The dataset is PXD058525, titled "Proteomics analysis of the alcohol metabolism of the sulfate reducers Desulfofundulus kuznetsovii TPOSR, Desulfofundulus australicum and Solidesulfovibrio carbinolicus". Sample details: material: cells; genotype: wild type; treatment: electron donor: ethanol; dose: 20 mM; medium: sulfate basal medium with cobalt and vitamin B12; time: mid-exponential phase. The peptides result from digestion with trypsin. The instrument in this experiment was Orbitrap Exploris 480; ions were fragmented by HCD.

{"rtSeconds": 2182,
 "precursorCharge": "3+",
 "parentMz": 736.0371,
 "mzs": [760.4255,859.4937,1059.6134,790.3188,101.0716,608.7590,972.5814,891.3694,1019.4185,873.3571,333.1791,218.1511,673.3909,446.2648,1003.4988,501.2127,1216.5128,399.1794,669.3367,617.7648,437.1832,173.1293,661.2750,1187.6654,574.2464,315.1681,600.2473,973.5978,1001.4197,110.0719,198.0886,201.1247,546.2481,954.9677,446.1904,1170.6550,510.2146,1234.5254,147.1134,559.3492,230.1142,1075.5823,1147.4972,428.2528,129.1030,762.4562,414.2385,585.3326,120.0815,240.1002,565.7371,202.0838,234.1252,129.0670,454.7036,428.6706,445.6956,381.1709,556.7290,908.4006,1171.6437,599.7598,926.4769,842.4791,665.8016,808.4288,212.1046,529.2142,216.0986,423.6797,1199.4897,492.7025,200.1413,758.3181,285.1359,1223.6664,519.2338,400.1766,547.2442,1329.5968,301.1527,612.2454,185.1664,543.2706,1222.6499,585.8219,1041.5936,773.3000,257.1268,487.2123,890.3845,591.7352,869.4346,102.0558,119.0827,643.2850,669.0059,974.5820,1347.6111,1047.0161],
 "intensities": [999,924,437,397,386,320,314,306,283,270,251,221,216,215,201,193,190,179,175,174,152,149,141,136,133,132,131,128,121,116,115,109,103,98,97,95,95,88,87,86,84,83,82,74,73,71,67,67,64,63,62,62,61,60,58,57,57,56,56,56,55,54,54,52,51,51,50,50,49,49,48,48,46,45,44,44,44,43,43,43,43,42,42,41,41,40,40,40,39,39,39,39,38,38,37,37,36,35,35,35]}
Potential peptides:
1. NFHFDETQQSLVSNILDAK, 99%
Modified residues: none
Protein match: Lipoprotein (C3Y92_10755, A0A4P6HM36)
Location: 179-197
Order taken from the database: N1-H3
Identified fragments:
147.1134	y1
218.1511	y2
333.1791	y3
446.2648	y4
559.3492	y5
673.3909	y6
760.4255	y7
859.4937	y8
972.5814	y9
1059.6134	y10
1187.6654	y11
399.1794	b3
546.2481	b4
661.2750	b5
790.3188	b6
891.3694	b7
446.1904	b7 2+
1019.4185	b8
510.2146	b8 2+
1147.4972	b9
574.2464	b9 2+
1234.5254	b10
617.7648	b10 2+
1347.6111	b11
129.1030	y1-H2O
200.1413	y2-H2O
201.1247	y2-NH3
315.1681	y3-H2O
428.2528	y4-H2O
842.4791	y8-NH3
1041.5936	y10-H2O
1170.6550	y11-NH3
585.3326	y11-H2O 2+
585.8219	y11-NH3 2+
381.1709	b3-H2O
773.3000	b6-NH3
873.3571	b7-H2O
437.1832	b7-H2O 2+
1001.4197	b8-H2O
501.2127	b8-H2O 2+
565.7371	b9-NH3 2+
1216.5128	b10-H2O
608.7590	b10-H2O 2+
1329.5968	b11-H2O
665.8016	b11-NH3 2+
234.1252	a2
198.0886	QS-H2O internal
202.0838	SN internal
212.1046	TQ-H2O internal
216.0986	QS internal
230.1142	TQ internal
257.1268	QQ internal
285.1359	FH internal
301.1527	VSN internal
414.2385	LVSN internal
101.0716	Q immonium
102.0558	E immonium
110.0719	H immonium
120.0815	F immonium